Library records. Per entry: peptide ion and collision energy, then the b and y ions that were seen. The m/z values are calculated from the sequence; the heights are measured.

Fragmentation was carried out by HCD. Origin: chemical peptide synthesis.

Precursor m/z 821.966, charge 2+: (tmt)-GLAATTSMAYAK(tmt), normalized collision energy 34
<pre>
- 376.28(10000) <y1>
- 400.28(7402) <b2>
- 447.31(7402) <y2>
- 542.35(7100) <b4>
- 471.31(6602) <b3>
- 1033.55(6001) <b9>
- 1101.58(5698) <y8>
- 287.19(4600) <b1>
- 610.38(4600) <y3>
- 643.40(4500) <b5>
- 1196.62(4399) <b10>
- 1172.62(4199) <y9>
- 681.41(3899) <y4>
- 812.45(3899) <y5>
- 899.49(3799) <y6>
- 1243.66(3401) <y10>
- 1000.53(2600) <y7>
- 831.48(2500) <b7>
- 962.52(2300) <b8>
</pre>

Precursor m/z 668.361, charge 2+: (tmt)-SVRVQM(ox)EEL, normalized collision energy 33
<pre>
- 602.81(10000) <b8 2+>
- 538.29(3701) <b7 2+>
- 400.25(1600) <b5 2+>
- 132.10(800) <y1>
- 317.20(800) <b1>
- 473.77(800) <b6 2+>
- 799.50(800) <b5>
- 572.37(700) <b3>
- 416.27(600) <b2>
- 671.44(600) <b4>
- 261.14(400) <y2>
- 537.22(400) <y4>
- 336.22(300) <b4 2+>
- 665.28(300) <y5>
</pre>

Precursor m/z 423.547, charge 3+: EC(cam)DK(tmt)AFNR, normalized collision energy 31
<pre>
- 490.28(10000) <y6 2+>
- 507.27(8701) <y4>
- 436.23(7100) <y3>
- 432.77(5498) <y5 2+>
- 175.12(3999) <y1>
- 289.16(3401) <y2>
- 570.30(3000) <y7 2+>
- 218.62(400) <y3 2+>
- 290.08(300) <b2>
- 381.69(100) <b4 2+>
</pre>

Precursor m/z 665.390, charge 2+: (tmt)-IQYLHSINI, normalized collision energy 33
<pre>
- 486.28(10000) <b6 2+>
- 442.76(7002) <b5 2+>
- 747.46(6201) <b4>
- 599.84(3799) <b8 2+>
- 634.38(2600) <b3>
- 246.14(1500) <y2>
- 884.52(1400) <b5>
- 542.82(1300) <b7 2+>
- 971.55(600) <b6>
- 343.25(500) <b1>
- 583.32(500) <y5>
- 359.23(200) <y3>
- 132.10(100) <y1>
</pre>